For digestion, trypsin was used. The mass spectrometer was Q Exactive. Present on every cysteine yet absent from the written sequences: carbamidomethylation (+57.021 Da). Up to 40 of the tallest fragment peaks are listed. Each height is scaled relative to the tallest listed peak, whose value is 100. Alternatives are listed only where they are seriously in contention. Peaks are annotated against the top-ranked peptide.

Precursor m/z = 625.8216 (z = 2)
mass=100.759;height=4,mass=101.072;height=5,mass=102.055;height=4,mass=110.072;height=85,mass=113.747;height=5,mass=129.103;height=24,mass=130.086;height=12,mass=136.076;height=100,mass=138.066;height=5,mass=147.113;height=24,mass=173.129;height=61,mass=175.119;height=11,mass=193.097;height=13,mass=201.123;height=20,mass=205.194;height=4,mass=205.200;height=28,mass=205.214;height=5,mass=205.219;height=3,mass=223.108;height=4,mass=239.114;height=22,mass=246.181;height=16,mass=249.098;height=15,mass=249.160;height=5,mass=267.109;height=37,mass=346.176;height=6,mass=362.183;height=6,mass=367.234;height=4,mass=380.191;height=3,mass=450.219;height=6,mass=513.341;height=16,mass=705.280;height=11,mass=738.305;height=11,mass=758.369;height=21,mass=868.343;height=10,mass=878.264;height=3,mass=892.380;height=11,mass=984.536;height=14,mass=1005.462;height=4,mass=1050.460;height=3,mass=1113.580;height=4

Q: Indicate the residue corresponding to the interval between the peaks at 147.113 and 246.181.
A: Spacing 99.068 -> valine (V), residue mass 99.068.

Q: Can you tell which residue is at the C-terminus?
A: Lysine [K].

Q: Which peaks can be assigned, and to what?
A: 147.11 is y1 +K, 246.18 is y2 +V, 513.34 is y5 +PGL, 984.54 is y9, 1113.58 is y10 +E, 267.11 is b2 +HE, 380.19 is b3 +I, 738.31 is b6 +EDN, 892.38 is b8 +PG, 1005.46 is b9 +L, 129.10 is y1-H2O, 130.09 is y1-NH3, 249.10 is b2-H2O, 362.18 is b3-H2O, 239.11 is a2, 367.23 is PGLV internal, 102.06 is immonium E, 110.07 is immonium H

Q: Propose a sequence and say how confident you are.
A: HEIEDNPGLVK (99%)

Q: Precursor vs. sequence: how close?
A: The m/z calculates to 625.8224, so the error is -1.3 ppm.